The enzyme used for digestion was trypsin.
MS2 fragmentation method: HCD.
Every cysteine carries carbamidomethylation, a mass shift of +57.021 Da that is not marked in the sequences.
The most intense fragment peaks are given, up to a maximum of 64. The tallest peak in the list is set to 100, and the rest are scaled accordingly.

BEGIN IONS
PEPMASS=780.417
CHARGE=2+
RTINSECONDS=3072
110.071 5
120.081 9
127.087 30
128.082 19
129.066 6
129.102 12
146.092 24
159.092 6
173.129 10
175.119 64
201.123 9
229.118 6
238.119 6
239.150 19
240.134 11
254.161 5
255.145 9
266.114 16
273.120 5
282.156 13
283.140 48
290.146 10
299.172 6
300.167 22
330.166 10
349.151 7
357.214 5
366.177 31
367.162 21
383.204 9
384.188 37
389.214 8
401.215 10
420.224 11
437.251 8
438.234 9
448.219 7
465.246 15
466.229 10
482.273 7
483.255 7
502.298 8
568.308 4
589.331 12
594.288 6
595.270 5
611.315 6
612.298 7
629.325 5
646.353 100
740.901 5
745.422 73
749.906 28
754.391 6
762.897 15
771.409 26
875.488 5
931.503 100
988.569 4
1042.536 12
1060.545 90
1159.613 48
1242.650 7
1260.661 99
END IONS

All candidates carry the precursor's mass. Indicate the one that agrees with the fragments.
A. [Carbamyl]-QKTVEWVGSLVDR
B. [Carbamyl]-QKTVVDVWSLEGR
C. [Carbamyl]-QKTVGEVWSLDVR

Answer: A
The counts of b and y ions that match are 14 for A, 6 for B and 9 for C.

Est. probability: 0.95
Assigned peaks: 931.503 is y8; 646.353 is y6; 1260.661 is y11; 1060.545 is y9; 745.422 is y7; 175.119 is y1; 283.140 is b2-NH3; 1159.613 is y10; 384.188 is b3-NH3; 771.409 is prec-H2O++; 300.167 is b2; 282.156 is b2-H2O; 1042.536 is y9-H2O; 589.331 is y5; 173.129 is internal TV-CO; 330.166 is internal TVE; 290.146 is y2; 401.215 is b3; 383.204 is b3-H2O; 201.123 is internal TV; 389.214 is y3; 502.298 is y4; 612.298 is b5-NH3; 483.255 is b4-NH3; 1242.650 is y11-H2O; 482.273 is b4-H2O; 229.118 is internal VE; 159.092 is imm(W); 611.315 is b5-H2O; 629.325 is b5; 357.214 is internal VGSL; 273.120 is y2-NH3